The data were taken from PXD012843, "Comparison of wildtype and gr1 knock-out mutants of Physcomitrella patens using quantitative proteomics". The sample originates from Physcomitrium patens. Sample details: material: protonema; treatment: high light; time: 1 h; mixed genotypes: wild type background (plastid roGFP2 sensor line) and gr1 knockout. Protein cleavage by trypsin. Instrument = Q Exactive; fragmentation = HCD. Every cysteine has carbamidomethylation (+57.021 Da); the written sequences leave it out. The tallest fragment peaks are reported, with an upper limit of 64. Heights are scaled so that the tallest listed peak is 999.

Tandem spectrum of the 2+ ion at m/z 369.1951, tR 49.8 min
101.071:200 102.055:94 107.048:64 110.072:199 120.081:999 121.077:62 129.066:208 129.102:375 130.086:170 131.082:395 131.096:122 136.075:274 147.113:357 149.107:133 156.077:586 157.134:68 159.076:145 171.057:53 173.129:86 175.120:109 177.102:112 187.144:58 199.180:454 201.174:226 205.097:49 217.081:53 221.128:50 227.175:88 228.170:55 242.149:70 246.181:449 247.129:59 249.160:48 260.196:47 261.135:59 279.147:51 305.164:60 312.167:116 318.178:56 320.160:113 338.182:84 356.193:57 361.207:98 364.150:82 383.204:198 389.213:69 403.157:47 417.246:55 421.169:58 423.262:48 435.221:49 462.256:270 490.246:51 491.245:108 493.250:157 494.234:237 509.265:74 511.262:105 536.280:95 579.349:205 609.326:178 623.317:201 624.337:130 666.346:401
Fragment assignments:
y1 +K: 147.113
y2 +V: 246.181
y3 +D: 361.207
y4 +T: 462.256
y5 +F: 609.326
y5++: 305.164
y6 +G: 666.346
b2 +AG: 129.066
y1-H2O: 129.102
y1-NH3: 130.086
y2-H2O: 228.170
a2: 101.071
int FTD: 364.150
int GFTD: 421.169
imm(F): 120.081
Possible identities:
- AGFTDVK (confident, 99%)
Modifications: none
Chemical formula: C33H52N8O11
Calculated mass: 736.3756 Da
Error: +0.1 ppm
Bonds covered: 6 of 6
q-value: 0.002
Precursor neutral mass: 736.376 Da